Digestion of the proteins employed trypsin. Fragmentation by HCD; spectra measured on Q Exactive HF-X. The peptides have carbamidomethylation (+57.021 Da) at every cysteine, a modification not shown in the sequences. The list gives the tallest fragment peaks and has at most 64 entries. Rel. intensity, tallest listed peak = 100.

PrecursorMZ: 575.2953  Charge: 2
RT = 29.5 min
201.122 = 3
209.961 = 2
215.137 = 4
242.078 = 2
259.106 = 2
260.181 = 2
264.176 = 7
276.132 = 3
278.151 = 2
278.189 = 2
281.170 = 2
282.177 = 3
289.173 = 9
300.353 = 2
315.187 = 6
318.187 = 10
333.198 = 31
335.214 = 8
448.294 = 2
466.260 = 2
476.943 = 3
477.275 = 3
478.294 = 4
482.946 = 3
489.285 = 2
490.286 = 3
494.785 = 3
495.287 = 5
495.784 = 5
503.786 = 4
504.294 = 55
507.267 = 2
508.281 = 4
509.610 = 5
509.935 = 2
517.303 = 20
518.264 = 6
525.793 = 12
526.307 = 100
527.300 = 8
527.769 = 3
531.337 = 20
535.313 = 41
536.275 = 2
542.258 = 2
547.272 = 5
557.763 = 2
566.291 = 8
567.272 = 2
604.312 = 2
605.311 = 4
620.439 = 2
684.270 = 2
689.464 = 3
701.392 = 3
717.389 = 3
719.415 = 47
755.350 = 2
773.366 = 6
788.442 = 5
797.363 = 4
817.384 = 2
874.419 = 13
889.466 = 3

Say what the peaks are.
335.214 y3, 448.294 y4, 719.415 y7, 264.176 b2, 318.187 y3-NH3, 701.392 y7-H2O, 788.442 y8-H3PO4, 889.466 y9-H3PO4, 333.198 b3-H3PO4, 604.312 b6-H3PO4, 684.270 b6-H2O, 717.389 b7-H3PO4, 797.363 b7-H2O, 526.307 precursor-H3PO4^2, 566.291 precursor-H2O^2, 201.122 internal-SL

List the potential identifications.
1. R[Label:13C(6)]TS[Phospho]PSSLPGR[Label:13C(6)] (99%)

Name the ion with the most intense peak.
The m/z 526.307 peak is precursor-H3PO4^2, meaning the whole peptide after loss of phosphoric acid.

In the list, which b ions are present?
b2.